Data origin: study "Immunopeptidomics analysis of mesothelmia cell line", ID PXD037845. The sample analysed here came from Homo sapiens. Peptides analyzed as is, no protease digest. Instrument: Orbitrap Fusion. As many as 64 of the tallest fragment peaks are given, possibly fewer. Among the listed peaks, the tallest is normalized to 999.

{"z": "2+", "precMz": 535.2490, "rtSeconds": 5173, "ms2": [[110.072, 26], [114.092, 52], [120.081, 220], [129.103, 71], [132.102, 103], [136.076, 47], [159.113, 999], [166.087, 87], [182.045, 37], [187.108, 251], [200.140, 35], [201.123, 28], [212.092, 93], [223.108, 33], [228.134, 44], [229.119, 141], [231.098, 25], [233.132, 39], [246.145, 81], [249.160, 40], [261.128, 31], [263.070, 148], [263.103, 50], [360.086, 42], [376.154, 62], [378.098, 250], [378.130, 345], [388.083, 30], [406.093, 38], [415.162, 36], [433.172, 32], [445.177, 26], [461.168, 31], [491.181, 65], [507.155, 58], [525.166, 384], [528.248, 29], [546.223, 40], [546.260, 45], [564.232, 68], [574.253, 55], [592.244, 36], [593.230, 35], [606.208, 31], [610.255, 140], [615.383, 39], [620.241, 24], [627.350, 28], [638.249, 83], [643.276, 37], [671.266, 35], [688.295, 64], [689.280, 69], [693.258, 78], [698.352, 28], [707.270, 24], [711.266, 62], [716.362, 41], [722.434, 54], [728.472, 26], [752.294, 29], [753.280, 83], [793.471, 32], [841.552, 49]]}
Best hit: SVFDDM[Oxidation]INL (0.99)
Chemical formula: C46H72N10O17S | Intensity explained: 60% | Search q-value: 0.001 | Protein: RAD50-interacting protein 1 (RINT1, Q6NUQ1) | Organism: Homo sapiens | Precursor neutral mass: 1068.483 Da
Fragment assignments: a2+ 159.113; FDDM[Oxidation] internal 525.166; FDD internal 378.130; b2+ 187.108; DDM[Oxidation] internal 378.098; imm F 120.081; y2-NH3+ 229.119; y1+ 132.102; y2+ 246.145; b6-H2O+ 693.258; b5+ 564.232; DDM[Oxidation]I internal 491.181; b6+ 711.266; DM[Oxidation]I internal 376.154; y1-H2O+ 114.092; y2-H2O+ 228.134; b5-H2O+ 546.223